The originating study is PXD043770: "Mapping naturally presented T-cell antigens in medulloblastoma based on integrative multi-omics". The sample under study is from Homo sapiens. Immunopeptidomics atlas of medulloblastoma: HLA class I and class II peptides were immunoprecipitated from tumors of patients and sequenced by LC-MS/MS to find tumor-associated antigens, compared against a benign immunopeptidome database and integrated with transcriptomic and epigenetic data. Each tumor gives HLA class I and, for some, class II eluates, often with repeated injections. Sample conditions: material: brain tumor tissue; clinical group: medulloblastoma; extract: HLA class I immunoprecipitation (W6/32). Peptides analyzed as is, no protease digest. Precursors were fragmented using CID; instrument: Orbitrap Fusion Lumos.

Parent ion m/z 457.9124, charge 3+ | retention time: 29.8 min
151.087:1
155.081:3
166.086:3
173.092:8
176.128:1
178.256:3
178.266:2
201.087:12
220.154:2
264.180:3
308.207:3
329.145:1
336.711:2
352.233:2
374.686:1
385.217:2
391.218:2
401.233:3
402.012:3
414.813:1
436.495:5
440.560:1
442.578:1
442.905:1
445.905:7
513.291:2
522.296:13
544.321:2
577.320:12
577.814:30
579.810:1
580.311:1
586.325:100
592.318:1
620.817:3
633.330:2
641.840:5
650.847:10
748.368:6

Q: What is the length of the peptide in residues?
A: A total of 11 residues.

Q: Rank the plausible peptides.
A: AEQELEKQRQL
ID confidence: 99%
Lower-ranked matches: nothing close

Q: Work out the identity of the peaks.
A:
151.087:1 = unknown
155.081:3 = unknown
166.086:3 = unknown
173.092:8 = a2
176.128:1 = unknown
178.256:3 = unknown
178.266:2 = unknown
201.087:12 = b2
220.154:2 = unknown
264.180:3 = unknown
308.207:3 = unknown
329.145:1 = b3
336.711:2 = y5^2+
352.233:2 = unknown
374.686:1 = unknown
385.217:2 = unknown
391.218:2 = y9^3+
401.233:3 = y6^2+
402.012:3 = unknown
414.813:1 = unknown
436.495:5 = unknown
440.560:1 = unknown
442.578:1 = unknown
442.905:1 = unknown
445.905:7 = unknown
513.291:2 = y8-18^2+
522.296:13 = y8^2+
544.321:2 = y4
577.320:12 = y9-18^2+
577.814:30 = y9-17^2+
579.810:1 = unknown
580.311:1 = unknown
586.325:100 = y9^2+
592.318:1 = unknown
620.817:3 = b10^2+
633.330:2 = unknown
641.840:5 = y10-18^2+
650.847:10 = y10^2+
748.368:6 = unknown